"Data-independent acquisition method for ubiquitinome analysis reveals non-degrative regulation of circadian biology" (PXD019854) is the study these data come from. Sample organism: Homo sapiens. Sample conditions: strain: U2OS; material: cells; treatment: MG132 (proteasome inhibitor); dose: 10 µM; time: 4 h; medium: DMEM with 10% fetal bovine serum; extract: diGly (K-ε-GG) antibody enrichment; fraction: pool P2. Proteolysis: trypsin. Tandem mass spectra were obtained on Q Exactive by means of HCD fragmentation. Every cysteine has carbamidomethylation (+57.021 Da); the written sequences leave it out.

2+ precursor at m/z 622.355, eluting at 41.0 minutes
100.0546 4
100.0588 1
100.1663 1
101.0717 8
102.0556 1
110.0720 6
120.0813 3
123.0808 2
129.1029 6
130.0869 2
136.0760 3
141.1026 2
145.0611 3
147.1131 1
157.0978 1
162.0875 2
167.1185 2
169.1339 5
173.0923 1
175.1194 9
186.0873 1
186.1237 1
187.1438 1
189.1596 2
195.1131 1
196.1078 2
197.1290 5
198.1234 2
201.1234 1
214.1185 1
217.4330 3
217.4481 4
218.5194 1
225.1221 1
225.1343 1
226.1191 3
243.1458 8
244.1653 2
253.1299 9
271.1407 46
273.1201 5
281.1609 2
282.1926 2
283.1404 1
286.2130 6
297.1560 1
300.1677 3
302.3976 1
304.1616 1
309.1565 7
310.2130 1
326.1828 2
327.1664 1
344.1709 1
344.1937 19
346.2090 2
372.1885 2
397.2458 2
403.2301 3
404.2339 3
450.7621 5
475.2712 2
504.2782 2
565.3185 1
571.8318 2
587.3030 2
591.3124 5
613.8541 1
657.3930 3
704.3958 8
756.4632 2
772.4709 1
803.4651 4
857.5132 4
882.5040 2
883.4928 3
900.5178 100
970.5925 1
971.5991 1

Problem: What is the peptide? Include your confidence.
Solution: TK(gg)PVLSSLER
P(correct): 99%

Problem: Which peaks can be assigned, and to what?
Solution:
900.52	y8
344.19	b2
175.12	y1
704.40	y6
197.13	PV internal
169.13	PV-CO internal
591.31	y5
450.76	y8++
803.47	y7
883.49	y8-NH3
571.83	y9++
397.25	PVLS internal
326.18	b2-H2O
882.50	y8-H2O
504.28	y4
310.21	PVL internal
304.16	y2
327.17	b2-NH3
201.12	LS internal
102.06	Imm-E

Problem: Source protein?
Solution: Mediator of RNA polymerase II transcription subunit 12 (MED12, Q93074), residues 1413 to 1422.

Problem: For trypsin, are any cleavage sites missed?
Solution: Count: 0.